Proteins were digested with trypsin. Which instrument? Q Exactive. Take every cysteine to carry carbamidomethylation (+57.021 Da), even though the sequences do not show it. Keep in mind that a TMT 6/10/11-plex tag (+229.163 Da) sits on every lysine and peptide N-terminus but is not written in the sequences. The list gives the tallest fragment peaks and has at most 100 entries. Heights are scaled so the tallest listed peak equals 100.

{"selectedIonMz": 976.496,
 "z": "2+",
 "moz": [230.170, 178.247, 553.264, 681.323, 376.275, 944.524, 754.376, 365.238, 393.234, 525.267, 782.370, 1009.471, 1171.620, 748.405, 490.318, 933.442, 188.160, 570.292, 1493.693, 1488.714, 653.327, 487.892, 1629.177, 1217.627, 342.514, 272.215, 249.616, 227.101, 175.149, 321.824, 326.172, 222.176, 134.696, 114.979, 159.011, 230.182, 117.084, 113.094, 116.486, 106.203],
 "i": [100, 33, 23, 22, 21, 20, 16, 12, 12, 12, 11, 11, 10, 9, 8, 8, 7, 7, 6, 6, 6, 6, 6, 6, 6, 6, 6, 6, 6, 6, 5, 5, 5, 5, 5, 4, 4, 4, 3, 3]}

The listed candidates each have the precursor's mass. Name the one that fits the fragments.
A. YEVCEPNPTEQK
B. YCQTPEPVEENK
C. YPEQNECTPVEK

The answer is B.

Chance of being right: 0.99
Peaks accounted for:
y1: 376.275
y2: 490.318
y4: 748.405
y6: 944.524
b1: 393.234
b2: 553.264
b3: 681.323
b4: 782.370
a1: 365.238
a2: 525.267
a3: 653.327
a4: 754.376
EPV internal: 326.172
cleaved tag: 230.170